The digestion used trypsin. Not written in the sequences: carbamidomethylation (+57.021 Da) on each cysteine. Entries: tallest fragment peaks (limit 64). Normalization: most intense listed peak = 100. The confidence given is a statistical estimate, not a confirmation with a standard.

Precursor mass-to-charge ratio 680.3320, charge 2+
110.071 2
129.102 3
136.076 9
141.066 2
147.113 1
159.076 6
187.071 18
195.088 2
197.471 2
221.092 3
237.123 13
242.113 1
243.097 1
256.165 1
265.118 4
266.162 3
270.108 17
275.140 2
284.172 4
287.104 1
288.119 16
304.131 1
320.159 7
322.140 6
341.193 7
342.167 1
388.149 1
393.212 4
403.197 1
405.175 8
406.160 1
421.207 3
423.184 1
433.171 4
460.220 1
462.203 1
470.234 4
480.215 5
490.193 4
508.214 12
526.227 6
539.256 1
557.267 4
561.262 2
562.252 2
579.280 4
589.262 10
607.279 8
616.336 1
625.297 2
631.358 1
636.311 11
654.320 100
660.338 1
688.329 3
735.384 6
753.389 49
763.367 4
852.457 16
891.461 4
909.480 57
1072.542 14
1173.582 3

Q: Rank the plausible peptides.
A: GETYGVVPSEGHK (0.99)

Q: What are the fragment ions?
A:
mz,ion
147.113,y1
284.172,y2
341.193,y3
470.234,y4
557.267,y5
654.320,y6
753.389,y7
852.457,y8
909.480,y9
1072.542,y10
1173.582,y11
187.071,b2
288.119,b3
129.102,y1-H2O
266.162,y2-H2O
539.256,y5-H2O
636.311,y6-H2O
735.384,y7-H2O
891.461,y9-H2O
270.108,b3-H2O
433.171,b4-H2O
490.193,b5-H2O
589.262,b6-H2O
688.329,b7-H2O
159.076,a2
195.088,int GH
221.092,int YG
237.123,int TY-CO
256.165,int GVV
265.118,int TY
304.131,int TYG-H2O
320.159,int YGV
322.140,int TYG
421.207,int TYGV
508.214,int PSEGH
110.071,H immonium
136.076,Y immonium

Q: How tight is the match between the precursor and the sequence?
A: Expected m/z 680.3306; deviation +2.1 ppm.

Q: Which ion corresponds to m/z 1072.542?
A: That's y10 at m/z 1072.542, in other words the last 10 residues (YGVVPSEGHK), charge 1+.

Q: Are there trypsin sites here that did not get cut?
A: Missed cleavages: none.